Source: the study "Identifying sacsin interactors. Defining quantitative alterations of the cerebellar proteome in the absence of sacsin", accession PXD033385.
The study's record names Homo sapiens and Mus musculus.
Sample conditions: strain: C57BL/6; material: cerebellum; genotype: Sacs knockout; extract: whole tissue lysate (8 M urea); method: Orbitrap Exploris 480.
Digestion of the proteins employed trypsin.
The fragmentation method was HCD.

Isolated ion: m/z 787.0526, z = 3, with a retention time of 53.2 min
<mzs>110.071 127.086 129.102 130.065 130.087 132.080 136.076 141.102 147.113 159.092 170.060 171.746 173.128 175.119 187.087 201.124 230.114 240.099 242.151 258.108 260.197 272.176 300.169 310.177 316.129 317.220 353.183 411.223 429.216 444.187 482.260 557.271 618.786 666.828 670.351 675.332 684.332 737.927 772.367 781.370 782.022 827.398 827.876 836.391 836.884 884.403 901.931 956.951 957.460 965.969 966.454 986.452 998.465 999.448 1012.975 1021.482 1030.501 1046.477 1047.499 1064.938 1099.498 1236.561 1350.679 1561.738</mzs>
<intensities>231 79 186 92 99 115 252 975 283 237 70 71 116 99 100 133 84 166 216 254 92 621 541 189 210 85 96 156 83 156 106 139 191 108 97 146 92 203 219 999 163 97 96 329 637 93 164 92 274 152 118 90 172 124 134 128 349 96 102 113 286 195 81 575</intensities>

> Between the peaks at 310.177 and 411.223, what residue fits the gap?
gap=101.046; residue=threonine (T); residue mass=101.048

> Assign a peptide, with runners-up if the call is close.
{"IWEQIQPDLHTNAECVATYK": 0.99}

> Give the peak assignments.
110.071 = imm(H) | 129.102 = y1-18 | 130.087 = y1-17 | 136.076 = imm(Y) | 147.113 = y1 | 159.092 = imm(W) | 230.114 = int. EQ-28 | 240.099 = int. EQ-18 | 242.151 = int. QI | 258.108 = int. EQ | 272.176 = a2 | 300.169 = b2 | 310.177 = y2 | 316.129 = int. WE | 411.223 = y3 | 429.216 = b3 | 444.187 = int. WEQ | 482.260 = y4 | 557.271 = b4 | 618.786 = y11^2+ | 666.828 = y12-17^2+ | 670.351 = b5 | 675.332 = y12^2+ | 684.332 = y6 | 772.367 = y14-18^2+ | 781.370 = y14^2+ | 836.391 = y15-18^2+ | 836.884 = y15-17^2+ | 884.403 = y8 | 901.931 = y16^2+ | 956.951 = y17-18^2+ | 957.460 = y17-17^2+ | 965.969 = y17^2+ | 966.454 = b17-17^2+ | 998.465 = y9 | 1021.482 = y18-18^2+ | 1030.501 = y18^2+ | 1099.498 = y10 | 1236.561 = y11 | 1561.738 = y14

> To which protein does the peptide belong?
Aminoacyl tRNA synthase complex-interacting multifunctional protein 1 (Aimp1, P31230, Mus musculus), residues 268 to 287.

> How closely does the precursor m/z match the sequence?
The error is +1.9 ppm relative to the theoretical m/z of 787.0511.

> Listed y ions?
y1, y2, y3, y4, y6, y8, y9, y10, y11, y12, y14, y16, y17 and y18.

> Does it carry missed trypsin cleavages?
None present.